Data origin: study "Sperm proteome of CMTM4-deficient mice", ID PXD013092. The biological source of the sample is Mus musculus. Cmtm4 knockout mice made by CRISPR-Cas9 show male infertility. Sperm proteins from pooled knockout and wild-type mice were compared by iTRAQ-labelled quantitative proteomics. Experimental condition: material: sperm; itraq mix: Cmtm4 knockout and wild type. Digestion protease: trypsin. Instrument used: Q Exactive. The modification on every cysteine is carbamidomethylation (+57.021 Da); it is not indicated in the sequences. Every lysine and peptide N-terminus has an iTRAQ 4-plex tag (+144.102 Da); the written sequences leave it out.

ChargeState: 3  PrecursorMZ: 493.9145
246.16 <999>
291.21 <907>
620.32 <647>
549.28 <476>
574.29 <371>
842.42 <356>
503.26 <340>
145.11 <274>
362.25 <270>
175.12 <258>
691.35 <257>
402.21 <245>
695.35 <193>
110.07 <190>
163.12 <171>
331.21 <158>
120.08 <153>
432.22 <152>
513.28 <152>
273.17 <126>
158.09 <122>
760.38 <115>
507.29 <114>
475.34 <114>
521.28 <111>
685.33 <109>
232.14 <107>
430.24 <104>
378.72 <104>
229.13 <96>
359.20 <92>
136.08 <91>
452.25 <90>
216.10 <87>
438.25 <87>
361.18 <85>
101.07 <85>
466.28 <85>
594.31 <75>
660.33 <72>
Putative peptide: QEFAASQAAADAR, 99%
Mods: only the fixed ones
Calculated mass: 1478.7236 Da
Mass error: -1.3 ppm
Matched intensity: 59%
Cleavages seen: 11 of 12
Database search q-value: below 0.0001
Order not fixed by the main ion series: S6-Q7
Peak labels: imm. Q at 101.07, imm. F at 120.08, cleaved tag at 145.11, y1-NH3 at 158.09, y1 at 175.12, internal SQ at 216.10, y2-NH3 at 229.13, y2 at 246.16, b1 at 273.17, y3 at 361.18, b2 at 402.21, y4 at 432.22, y5 at 503.26, a3 at 521.28, b3 at 549.28, y6 at 574.29, b4 at 620.32, y7-NH3 at 685.33, b5 at 691.35, b6-H2O at 760.38